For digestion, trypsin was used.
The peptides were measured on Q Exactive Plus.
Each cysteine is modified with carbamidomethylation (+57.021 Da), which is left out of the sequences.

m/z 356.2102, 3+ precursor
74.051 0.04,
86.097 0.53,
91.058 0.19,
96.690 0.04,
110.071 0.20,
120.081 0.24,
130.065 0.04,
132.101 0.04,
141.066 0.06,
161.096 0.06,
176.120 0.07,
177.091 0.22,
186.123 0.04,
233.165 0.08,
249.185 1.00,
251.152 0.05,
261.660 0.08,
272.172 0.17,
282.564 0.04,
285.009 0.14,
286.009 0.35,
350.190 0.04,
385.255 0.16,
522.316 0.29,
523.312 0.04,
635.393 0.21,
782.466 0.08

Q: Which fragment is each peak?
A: 86.097 imm L/I; 110.071 imm H; 120.081 imm F; 251.152 internal IH; 261.660 y4²⁺; 272.172 y2; 385.255 y3; 522.316 y4; 635.393 y5; 782.466 y6

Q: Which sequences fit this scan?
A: ANVFIHLPR (0.99)

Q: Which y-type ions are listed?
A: y2, y3, y4, y5 and y6.

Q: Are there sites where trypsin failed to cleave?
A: Zero missed sites.

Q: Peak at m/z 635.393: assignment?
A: Peak at m/z 635.393, assigned y5: the last 5 residues (IHLPR), charge 1+.

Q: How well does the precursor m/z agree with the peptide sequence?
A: By calculation the m/z is 356.2101, which means an error of +0.4 ppm.